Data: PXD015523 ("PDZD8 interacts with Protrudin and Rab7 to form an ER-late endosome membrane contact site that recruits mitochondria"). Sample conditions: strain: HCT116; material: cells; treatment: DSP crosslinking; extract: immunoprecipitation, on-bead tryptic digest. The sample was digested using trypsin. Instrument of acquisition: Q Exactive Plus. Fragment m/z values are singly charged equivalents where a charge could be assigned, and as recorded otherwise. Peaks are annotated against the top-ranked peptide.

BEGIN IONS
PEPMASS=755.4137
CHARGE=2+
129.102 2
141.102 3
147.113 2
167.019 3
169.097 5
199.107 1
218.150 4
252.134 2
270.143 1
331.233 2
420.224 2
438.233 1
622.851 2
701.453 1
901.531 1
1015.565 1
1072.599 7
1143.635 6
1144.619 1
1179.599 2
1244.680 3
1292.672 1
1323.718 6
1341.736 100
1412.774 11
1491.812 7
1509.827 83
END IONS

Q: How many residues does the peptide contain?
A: Peptide length = 15 residues.

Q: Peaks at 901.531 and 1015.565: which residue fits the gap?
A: The step is 114.034; asparagine (N) has residue mass 114.043 and matches it.

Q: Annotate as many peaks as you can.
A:
147.113: y1
218.150: y2
331.233: y3
701.453: y6
901.531: y8
1015.565: y9
1072.599: y10
1143.635: y11
1244.680: y12
622.851: y12²⁺
1341.736: y13
1412.774: y14
169.097: b2
438.233: b5
1179.599: b12
1292.672: b13
129.102: y1-H2O
1323.718: y13-H2O
420.224: b5-H2O
141.102: a2
1509.827: precursor
199.107: internal PT
252.134: internal APT-H2O
270.143: internal APT

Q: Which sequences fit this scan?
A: PAPTAGNAEKLEIAK 99%

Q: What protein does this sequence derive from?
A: Probable ATP-dependent RNA helicase DDX46 (DDX46, Q7L014), residues 839 to 853.

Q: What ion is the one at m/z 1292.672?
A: The ion b13 gives the peak at m/z 1292.672; it corresponds to the first 13 residues (PAPTAGNAEKLEI), charge 1+.